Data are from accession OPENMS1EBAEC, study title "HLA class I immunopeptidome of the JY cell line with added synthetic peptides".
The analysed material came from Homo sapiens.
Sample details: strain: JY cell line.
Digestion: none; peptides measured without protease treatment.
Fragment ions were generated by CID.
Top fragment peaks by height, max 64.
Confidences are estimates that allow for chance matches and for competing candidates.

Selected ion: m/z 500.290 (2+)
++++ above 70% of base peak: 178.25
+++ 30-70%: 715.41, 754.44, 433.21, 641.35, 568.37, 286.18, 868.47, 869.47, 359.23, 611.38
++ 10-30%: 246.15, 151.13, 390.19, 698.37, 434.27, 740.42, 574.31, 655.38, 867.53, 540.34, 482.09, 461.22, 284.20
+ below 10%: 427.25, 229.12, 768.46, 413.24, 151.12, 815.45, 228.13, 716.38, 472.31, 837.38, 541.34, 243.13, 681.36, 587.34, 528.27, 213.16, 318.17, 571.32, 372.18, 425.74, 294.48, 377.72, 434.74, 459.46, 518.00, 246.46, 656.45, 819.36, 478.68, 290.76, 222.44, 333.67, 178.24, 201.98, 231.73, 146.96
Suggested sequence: ALVEDIINL
Estimated confidence: 0.99
PTMs: none | Elemental formula: C45H78N10O15 | Monoisotopic mass: 998.5648 Da | Backbone bonds with an ion: 7 of 8 | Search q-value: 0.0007 | Protein's organism: Homo sapiens
Peak annotations: 246.15 is y2; 359.23 is y3; 472.31 is y4; 587.34 is y5; 716.38 is y6; 815.45 is y7; 284.20 is b3; 413.24 is b4; 528.27 is b5; 641.35 is b6; 754.44 is b7; 868.47 is b8; 228.13 is y2-H2O; 229.12 is y2-NH3; 698.37 is y6-H2O
Likely interfering peptide: ALLELAEEL (2+, m/z 500.78): 390.19 is y3; 427.25 is b4; 461.22 is y4; 540.34 is b5; 574.31 is y5; 611.38 is b6; 740.42 is b7; 869.47 is b8